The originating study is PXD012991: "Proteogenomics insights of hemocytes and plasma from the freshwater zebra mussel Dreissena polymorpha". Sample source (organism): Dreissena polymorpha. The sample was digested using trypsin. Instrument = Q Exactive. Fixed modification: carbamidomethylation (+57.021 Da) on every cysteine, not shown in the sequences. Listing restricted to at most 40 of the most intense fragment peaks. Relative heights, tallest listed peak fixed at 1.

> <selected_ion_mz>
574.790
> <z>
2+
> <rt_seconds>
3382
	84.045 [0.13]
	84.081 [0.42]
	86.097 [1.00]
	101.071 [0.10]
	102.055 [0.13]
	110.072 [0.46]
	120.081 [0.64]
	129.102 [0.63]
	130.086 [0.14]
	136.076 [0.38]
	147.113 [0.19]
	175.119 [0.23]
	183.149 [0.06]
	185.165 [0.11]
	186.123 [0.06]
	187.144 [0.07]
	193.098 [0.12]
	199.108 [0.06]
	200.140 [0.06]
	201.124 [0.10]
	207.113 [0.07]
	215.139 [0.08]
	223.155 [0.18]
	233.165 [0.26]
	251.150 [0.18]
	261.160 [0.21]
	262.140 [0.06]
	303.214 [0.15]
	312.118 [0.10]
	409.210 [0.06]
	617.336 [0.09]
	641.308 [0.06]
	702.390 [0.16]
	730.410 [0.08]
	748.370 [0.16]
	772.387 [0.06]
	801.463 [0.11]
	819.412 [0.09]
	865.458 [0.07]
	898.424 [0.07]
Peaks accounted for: y1 +K 147.113; y2 +D 262.140; y3 +F 409.210; y7 898.424; b2 +HL 251.150; b5 +FDQ 641.308; y1-H2O 129.102; y1-NH3 130.086; a2 223.155; LF-CO internal 233.165; LF internal 261.160; Imm-Q-NH3 84.045; Imm-K-NH3 84.081; Imm-L/I 86.097; Imm-Q 101.071; Imm-H 110.072; Imm-F 120.081
First choice: HLFDQVFDK 0.99
PTMs: none; Calculated monoisotopic mass: 1147.5662 Da; Explained intensity: 65%; Bonds covered: 5 of 8; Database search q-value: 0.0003